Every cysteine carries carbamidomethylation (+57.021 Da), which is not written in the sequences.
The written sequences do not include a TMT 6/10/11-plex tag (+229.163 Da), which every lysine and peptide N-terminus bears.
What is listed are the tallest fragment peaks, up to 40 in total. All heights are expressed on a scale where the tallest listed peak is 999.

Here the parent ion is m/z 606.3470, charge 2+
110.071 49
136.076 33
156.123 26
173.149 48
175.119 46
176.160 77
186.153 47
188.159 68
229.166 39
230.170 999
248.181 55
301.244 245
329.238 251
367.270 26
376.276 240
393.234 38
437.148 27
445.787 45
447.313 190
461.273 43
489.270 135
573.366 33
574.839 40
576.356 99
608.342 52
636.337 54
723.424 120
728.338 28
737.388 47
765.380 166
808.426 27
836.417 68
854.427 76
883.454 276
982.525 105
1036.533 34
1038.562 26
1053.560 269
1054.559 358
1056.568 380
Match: MAGFEAK - good, 95%
Modifications: only the fixed ones | Chemical formula: C49[13C]8H92N10[15N]2O14S | Mass error: +0.7 ppm | Explained intensity: 45% | Bond coverage: 4 of 6 | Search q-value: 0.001 | Protein: Proteasome (Prosome, macropain) subunit, beta type 7 (Psmb7, A6JEU7) | Taxon: Rattus norvegicus | Observed mass: 1210.679 Da
Assignments: 230.170 (whole tag); 376.276 (y1); 447.313 (y2); 765.380 (b5); 489.270 (b3); 723.424 (y4); 576.356 (y3); 836.417 (b6); 636.337 (b4); 608.342 (a4); 737.388 (a5); 461.273 (a3); 808.426 (a6)

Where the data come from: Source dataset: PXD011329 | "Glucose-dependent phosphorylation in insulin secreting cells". Organism(s): Rattus norvegicus. The sample: strain: INS-1E; material: cell lysate; medium: Krebs-Ringer bicarbonate HEPES buffer; multiplexed conditions: high glucose 16.7 mM and low glucose 2.5 mM at 5, 30 and 60 min. The digest was prepared with trypsin. Run on LTQ Orbitrap Elite.